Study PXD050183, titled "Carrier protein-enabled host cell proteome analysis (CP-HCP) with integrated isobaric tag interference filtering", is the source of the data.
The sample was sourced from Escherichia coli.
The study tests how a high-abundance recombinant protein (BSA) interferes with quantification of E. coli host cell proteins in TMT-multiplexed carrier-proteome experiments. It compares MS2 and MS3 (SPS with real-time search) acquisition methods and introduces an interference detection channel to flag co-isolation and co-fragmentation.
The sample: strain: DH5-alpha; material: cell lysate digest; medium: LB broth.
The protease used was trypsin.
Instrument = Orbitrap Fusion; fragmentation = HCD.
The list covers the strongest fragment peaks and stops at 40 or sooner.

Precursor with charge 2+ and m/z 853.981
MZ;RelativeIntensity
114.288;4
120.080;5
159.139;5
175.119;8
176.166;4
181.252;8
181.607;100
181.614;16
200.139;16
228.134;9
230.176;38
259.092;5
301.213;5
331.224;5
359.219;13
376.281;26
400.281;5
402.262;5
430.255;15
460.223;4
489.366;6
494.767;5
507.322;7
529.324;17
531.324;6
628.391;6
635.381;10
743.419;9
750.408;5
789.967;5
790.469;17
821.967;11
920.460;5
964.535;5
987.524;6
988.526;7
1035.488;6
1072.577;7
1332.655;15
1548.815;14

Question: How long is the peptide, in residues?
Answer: It contains 11 residues.

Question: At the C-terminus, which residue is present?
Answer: Lysine, symbol K.

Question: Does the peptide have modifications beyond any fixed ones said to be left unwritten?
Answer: Yes. Present: a TMT 6/10/11-plex tag on the N-terminus and a TMT 6/10/11-plex tag on K11.

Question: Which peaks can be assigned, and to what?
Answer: 376.281 y1; 507.322 y2; 635.381 y3; 750.408 y4; 964.535 y6; 359.219 b1; 430.255 b2; 529.324 b3; 628.391 b4; 743.419 b5; 1072.577 b8; 331.224 a1; 402.262 a2

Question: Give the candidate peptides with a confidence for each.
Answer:
1. (tmt)-EAVVDTLDQMK(tmt)	confident

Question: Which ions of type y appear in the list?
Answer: y1, y2, y3, y4 and y6.